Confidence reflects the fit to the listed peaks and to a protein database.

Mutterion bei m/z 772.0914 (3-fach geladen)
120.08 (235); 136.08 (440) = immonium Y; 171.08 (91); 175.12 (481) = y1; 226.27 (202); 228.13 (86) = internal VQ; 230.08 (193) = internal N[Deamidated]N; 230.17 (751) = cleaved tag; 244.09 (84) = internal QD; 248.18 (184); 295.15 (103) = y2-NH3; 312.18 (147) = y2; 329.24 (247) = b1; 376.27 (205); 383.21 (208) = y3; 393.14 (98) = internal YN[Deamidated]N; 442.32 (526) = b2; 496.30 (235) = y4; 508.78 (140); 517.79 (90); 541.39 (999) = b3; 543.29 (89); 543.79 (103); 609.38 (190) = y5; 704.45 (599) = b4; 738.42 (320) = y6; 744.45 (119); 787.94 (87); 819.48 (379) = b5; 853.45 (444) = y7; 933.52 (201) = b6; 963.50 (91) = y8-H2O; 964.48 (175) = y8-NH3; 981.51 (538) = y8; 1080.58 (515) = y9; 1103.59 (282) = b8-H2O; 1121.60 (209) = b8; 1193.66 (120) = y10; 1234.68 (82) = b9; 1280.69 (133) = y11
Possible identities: {"[TMT6plex]-VLVYN[Deamidated]NTSIVQDEILAHR": "98%"}
PTMs: a TMT 6/10/11-plex tag on the N-terminus and deamidation on N5 | Calculated mass: 2313.2532 Da | Error: -0.3 ppm | Share of listed intensity explained: 85% | Bonds covered: 17 of 17 | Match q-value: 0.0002 | Source protein: DNA-directed RNA polymerases I and III subunit RPAC1 (POLR1C, O15160) | Observed mass: 2313.252 Da | Residues the ladder does not order: none

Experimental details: Taxonomy: Homo sapiens. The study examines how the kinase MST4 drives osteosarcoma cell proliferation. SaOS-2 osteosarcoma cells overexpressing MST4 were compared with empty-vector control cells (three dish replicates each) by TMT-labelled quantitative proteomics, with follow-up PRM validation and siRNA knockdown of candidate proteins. Protein digestion was performed with trypsin. Acquisition: HCD on Orbitrap Fusion.